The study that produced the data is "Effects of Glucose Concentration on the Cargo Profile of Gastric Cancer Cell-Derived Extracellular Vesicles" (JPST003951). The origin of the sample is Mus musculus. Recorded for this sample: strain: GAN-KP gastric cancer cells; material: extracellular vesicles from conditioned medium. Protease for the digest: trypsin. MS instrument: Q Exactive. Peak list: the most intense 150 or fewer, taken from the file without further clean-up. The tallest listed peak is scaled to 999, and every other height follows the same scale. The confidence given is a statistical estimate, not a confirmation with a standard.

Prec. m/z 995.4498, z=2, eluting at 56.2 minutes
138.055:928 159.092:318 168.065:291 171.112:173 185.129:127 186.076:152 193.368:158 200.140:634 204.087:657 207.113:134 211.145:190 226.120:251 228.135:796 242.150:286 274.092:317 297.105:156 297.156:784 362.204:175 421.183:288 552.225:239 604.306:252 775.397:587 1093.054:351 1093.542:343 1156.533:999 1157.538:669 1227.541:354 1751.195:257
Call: NLSFWDAPLGSSYMC(+57.02)NK
Match confidence: very likely, 90%
Other possibilities: none found
PTMs: carbamidomethylation on C15
Formula: C88H128N22O27S2
Calculated monoisotopic mass: 1988.8761 Da
Error: +4.5 ppm
Share of listed intensity explained: 50%
From protein: Lysosome-associated membrane glycoprotein 2 (Lamp2, P17047)
Protein positions: 322-338
Protein's organism: Mus musculus
Annotation: 159.092 = imm. W, 171.112 = int. LG, 200.140 = a2, 211.145 = int. PL, 228.135 = b2, 297.156 = b3-18, 421.183 = y3, 552.225 = y4, 1156.533 = y10, 1157.538 = y10 M+1, 1227.541 = y11